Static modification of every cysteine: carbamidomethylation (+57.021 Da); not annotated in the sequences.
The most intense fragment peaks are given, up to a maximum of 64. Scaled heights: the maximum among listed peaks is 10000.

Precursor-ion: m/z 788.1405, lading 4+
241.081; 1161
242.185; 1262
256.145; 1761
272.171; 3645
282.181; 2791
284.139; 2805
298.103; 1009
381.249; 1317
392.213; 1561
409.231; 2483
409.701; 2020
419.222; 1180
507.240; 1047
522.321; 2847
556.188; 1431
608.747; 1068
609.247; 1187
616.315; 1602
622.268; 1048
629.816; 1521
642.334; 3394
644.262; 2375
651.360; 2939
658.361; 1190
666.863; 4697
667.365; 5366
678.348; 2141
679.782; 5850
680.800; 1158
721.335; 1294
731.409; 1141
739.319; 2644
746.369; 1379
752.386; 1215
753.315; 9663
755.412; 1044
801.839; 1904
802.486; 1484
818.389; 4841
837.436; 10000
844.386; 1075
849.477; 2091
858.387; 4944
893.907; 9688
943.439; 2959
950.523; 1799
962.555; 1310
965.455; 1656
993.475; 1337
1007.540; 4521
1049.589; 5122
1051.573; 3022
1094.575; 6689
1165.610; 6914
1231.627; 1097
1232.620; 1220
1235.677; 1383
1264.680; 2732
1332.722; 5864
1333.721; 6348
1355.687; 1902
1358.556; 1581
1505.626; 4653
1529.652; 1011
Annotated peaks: y2 = 272.171, internal PIA = 282.181, b3 = 298.103, internal PIAV = 381.249, y3 = 409.231, y6^2+ = 419.222, b5 = 556.188, b11^2+ = 608.747, b11^2+ iso1 = 609.247, b12^2+ = 644.262, y5 = 651.360, b13^2+ = 679.782, b14^2+ = 753.315, b15^2+ = 801.839, y6 = 837.436, b16^2+ = 858.387, b17^2+ = 893.907, b18^2+ = 943.439, y7 = 950.523, y8 = 1007.540, y9 = 1094.575, y10 = 1165.610, y11 = 1264.680, b13 = 1358.556, b14 = 1505.626
Call: [-17.0265]-QGEEEVASHHEAAFPIAVVASGIWELHPR, confident
Modifications: cyclisation to pyroglutamate on the N-terminus; Molecular formula: C142H209N39O43; Precursor error: -1.2 ppm; Matched intensity: 53%; Cleavages seen: 18 of 28; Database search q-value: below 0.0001; From protein: mRNA export factor GLE1 (GLE1, Q53GS7); Position in protein: 487-515; Organism: Homo sapiens; Observed mass: 3148.533 Da; Residues whose order the peaks leave open: Q1-E3, V6-E11, E25-L26, P28-R29

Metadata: The specimen is from Homo sapiens. The sample: strain: HEK293T; material: cells; treatment: paclitaxel (mitotic arrest); time: mitosis; medium: DMEM with 10% fetal bovine serum; extract: anti-FLAG immunoprecipitation, in-gel digest. The proteins were cleaved with trypsin. The peptide ions were fragmented by HCD; the mass spectrometer was Q Exactive HF.